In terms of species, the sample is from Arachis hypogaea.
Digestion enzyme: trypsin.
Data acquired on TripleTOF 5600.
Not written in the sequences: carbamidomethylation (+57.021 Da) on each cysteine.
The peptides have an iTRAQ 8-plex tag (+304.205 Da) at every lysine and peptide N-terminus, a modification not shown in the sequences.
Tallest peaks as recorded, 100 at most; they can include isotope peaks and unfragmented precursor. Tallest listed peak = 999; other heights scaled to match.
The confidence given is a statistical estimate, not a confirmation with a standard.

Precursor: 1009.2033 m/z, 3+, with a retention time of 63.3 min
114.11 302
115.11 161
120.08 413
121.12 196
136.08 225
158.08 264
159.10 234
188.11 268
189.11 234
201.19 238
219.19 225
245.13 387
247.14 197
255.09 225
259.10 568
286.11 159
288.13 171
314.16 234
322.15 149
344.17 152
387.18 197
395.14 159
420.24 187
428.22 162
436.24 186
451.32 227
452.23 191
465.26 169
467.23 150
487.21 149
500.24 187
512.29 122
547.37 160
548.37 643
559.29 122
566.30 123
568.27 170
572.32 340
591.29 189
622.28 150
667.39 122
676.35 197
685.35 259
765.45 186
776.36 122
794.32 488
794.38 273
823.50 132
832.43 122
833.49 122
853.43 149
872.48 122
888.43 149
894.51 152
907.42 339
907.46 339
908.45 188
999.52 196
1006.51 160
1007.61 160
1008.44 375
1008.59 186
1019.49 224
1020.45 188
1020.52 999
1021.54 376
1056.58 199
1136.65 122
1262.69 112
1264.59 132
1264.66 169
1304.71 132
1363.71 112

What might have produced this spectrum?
{"DSDGDLLPFVLDALNEIAFQPK": 0.99}

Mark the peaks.
y1 +K 451.32, y2 +P 548.37, y4 +FQ 823.50, y5 +A 894.51, y7 +EI 1136.65, b1 +D 420.24, b3 +SD 622.28, b5 +GD 794.32, b6 +L 907.42, b7 +L 1020.52, b9 +PF 1264.66, b10 +V 1363.71, y13-18^2+ 872.48, b5-18 776.36, reporter 114.11, reporter 115.11, b7 isotope 1021.54

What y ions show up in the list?
y1, y2, y4, y5 and y7.

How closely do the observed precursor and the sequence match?
Taking 1009.2163 as the calculated m/z, the error equals -12.8 ppm.

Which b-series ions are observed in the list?
b1, b3, b5, b6, b7, b9 and b10.